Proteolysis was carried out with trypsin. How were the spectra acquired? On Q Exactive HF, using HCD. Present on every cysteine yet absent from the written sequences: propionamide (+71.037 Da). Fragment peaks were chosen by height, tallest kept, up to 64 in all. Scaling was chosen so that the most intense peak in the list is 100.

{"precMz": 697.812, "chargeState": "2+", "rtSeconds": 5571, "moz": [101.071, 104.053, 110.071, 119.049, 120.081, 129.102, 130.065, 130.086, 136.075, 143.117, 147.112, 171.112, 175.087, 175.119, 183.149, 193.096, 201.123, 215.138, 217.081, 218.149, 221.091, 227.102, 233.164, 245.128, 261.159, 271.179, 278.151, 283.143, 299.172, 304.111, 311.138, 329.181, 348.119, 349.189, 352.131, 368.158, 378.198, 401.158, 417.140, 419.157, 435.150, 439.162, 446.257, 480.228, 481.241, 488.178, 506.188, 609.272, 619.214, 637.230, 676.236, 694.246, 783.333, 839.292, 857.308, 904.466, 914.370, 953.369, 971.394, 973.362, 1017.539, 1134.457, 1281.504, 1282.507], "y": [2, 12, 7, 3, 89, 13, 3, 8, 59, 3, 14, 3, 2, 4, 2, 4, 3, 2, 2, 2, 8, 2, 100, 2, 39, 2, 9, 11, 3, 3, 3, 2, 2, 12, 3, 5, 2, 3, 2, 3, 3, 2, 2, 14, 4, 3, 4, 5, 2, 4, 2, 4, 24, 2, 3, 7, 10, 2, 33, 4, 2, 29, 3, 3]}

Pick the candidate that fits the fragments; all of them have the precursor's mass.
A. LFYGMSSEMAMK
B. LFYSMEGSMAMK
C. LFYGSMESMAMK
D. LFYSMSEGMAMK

(A)

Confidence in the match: confident
Assigned peaks: 233.164 a2, 120.081 imm. F, 136.075 imm. Y, 261.159 b2, 971.394 y9, 1134.457 y10, 783.333 y7, 147.112 y1, 480.228 y4, 129.102 y1-H2O, 349.189 y3, 104.053 imm. M, 283.143 internal FY-CO, 914.370 y8, 278.151 y2, 221.091 internal YG, 130.086 y1-NH3, 609.272 y5, 368.158 internal FYG, 193.096 internal YG-CO, 481.241 b4, 311.138 internal FY, 435.150 internal MSSE, 304.111 internal SSE, 352.131 internal YGM, 419.157 internal SEMA, 439.162 internal YGMS, 348.119 internal SEM, 217.081 internal SE